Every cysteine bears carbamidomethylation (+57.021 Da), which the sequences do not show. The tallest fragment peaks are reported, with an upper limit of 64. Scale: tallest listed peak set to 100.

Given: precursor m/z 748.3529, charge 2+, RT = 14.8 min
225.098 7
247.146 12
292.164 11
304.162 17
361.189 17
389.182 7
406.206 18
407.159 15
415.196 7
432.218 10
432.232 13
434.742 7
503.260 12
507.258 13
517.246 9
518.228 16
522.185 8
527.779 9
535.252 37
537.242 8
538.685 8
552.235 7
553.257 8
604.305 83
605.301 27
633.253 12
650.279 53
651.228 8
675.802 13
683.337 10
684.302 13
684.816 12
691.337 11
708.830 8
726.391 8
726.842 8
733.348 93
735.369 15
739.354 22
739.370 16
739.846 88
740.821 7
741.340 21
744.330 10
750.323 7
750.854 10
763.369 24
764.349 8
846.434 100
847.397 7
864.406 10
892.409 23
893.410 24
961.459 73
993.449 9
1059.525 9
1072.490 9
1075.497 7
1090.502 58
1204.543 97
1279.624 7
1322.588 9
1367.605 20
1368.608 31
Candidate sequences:
1) KYNEDLETAQER (99%)
Modified residues: none
Molecular formula: C62H98N18O25
Explained intensity: 78%
Backbone bonds with an ion: 10 of 11
Precursor neutral mass: 1494.691 Da
Fragment assignments:
225.098 7 ?
247.146 12 ?
292.164 11 b2
304.162 17 y2
361.189 17 ?
389.182 7 b3-NH3
406.206 18 b3
407.159 15 YNE internal
415.196 7 y3-NH3
432.218 10 y3
432.232 13 ?
434.742 7 ?
503.260 12 y4
507.258 13 a4
517.246 9 b4-H2O
518.228 16 b4-NH3
522.185 8 YNED internal
527.779 9 ?
535.252 37 b4
537.242 8 y9-NH3²⁺
538.685 8 ?
552.235 7 ?
553.257 8 ?
604.305 83 y5
605.301 27 ?
633.253 12 b5-NH3
650.279 53 b5
651.228 8 ?
675.802 13 y11-NH3²⁺
683.337 10 ?
684.302 13 y11²⁺
684.816 12 ?
691.337 11 ?
708.830 8 ?
726.391 8 ?
726.842 8 ?
733.348 93 y6
735.369 15 a6
739.354 22 prec-H2O²⁺
739.370 16 ?
739.846 88 prec-NH3²⁺
740.821 7 ?
741.340 21 ?
744.330 10 ?
750.323 7 ?
750.854 10 ?
763.369 24 b6
764.349 8 ?
846.434 100 y7
847.397 7 ?
864.406 10 a7
892.409 23 b7
893.410 24 b7 isotope
961.459 73 y8
993.449 9 b8
1059.525 9 ?
1072.490 9 y9-H2O
1075.497 7 ?
1090.502 58 y9
1204.543 97 y10
1279.624 7 ?
1322.588 9 ?
1367.605 20 y11
1368.608 31 y11 isotope

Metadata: The sample was prepared from Adineta vaga. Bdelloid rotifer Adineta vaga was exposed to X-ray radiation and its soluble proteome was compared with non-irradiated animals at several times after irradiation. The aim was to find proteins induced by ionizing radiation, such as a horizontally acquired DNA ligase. Enzyme: trypsin. MS used: timsTOF Pro.